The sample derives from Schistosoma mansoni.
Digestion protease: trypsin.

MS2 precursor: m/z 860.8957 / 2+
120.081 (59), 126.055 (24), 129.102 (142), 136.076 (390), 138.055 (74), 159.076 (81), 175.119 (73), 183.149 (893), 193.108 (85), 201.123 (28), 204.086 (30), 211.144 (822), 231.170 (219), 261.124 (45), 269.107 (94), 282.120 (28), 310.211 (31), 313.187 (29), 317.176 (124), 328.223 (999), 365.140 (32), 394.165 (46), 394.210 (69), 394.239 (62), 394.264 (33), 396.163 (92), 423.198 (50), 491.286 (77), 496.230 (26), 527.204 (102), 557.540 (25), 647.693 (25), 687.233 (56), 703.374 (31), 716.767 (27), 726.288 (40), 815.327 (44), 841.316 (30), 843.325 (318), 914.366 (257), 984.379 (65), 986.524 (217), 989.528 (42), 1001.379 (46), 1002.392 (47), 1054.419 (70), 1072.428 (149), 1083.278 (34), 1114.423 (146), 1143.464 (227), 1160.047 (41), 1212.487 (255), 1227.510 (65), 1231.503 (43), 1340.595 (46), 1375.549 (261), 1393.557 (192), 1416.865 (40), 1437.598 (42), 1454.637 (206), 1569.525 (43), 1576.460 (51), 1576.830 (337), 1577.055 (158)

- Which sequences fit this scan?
  GSHNMC(+57.02)GVASAASYPLV
P(correct): 0.99
Lower-ranked matches: none close

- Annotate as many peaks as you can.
  - y2, 231.17
- y3, 328.22
- y4, 491.29
- b3, 282.12
- b4, 396.16
- b5, 527.20
- b6, 687.23
- b8, 843.33
- b9, 914.37
- b11, 1072.43
- b12, 1143.46
- b14, 1393.56
- y3-H2O, 310.21
- b11-H2O, 1054.42
- b13-H2O, 1212.49
- b14-H2O, 1375.55
- a8, 815.33
- AS internal, 159.08
- PL-CO internal, 183.15
- PL internal, 211.14
- YP internal, 261.12
- imm(Y), 136.08

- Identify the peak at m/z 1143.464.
  You are looking at b12 at m/z 1143.464, which corresponds to the first 12 residues (GSHNMCGVASAA), charge 1+.